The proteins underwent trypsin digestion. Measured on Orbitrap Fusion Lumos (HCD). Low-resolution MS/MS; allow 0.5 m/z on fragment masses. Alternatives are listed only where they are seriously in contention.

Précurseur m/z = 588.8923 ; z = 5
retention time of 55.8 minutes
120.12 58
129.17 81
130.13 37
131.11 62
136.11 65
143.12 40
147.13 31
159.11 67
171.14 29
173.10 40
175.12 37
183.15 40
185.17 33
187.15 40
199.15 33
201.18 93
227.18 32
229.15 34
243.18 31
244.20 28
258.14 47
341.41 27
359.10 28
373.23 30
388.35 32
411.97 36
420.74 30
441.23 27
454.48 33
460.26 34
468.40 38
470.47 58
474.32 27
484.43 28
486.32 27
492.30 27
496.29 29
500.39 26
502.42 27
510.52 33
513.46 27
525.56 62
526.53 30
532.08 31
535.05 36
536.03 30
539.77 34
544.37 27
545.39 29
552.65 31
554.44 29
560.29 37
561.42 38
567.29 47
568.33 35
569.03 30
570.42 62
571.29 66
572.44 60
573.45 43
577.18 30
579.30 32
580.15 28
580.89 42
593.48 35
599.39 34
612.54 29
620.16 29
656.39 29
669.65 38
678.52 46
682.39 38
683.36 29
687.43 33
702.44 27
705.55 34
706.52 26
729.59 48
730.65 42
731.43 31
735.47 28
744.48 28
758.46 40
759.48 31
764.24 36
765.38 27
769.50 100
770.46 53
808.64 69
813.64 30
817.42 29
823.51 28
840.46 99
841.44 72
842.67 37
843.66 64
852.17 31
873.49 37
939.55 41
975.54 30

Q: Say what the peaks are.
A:
769.50	y6
840.46	y7
808.64	b16 2+
159.11	b2
136.11	Imm-Y
131.11	a2
770.46	y6 13C
567.29	y4
939.55	y8
682.39	y5
175.12	y1
593.48	b12 2+
687.43	b14 2+
852.17	b17 2+
420.74	y7 2+
975.54	b10
656.39	y18 3+

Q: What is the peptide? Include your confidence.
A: SASSEHPAAHPLSTLESVAEVASDYTKR
Reliability: 0.99
Alternatives: nothing close

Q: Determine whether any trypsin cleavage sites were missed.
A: 1 left uncut: after K27.